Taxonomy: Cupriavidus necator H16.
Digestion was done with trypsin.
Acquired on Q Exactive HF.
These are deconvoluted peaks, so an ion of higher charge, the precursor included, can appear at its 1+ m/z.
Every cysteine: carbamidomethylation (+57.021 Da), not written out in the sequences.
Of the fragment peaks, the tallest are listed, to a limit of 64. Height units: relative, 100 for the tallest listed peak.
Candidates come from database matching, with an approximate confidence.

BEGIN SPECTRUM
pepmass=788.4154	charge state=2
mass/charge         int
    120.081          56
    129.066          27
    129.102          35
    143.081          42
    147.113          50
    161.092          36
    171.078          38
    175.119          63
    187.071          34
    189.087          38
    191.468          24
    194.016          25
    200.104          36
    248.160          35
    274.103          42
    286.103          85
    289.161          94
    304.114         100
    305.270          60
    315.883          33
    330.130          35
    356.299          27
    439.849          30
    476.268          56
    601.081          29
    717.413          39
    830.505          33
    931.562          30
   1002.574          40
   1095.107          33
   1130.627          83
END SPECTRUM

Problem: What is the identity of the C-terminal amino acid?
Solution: Lysine (K).

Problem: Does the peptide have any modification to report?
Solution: No, none to report.

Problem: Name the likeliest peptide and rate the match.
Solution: TSDAAGAATLLQDLTK
Match probability: 99%
Alternatives: -

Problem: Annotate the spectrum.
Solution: 147.113 y1; 248.160 y2; 476.268 y4; 717.413 y6; 830.505 y7; 931.562 y8; 1002.574 y9; 1130.627 y11; 189.087 b2; 304.114 b3; 129.102 y1-H2O; 171.078 b2-H2O; 286.103 b3-H2O; 161.092 a2; 129.066 internal AG; 143.081 internal AA; 187.071 internal DA; 200.104 internal AAG; 274.103 internal SDA

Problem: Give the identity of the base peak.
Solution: m/z 304.114 represents b3, namely the first 3 residues (TSD), charge 1+.

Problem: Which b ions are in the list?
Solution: b2 and b3.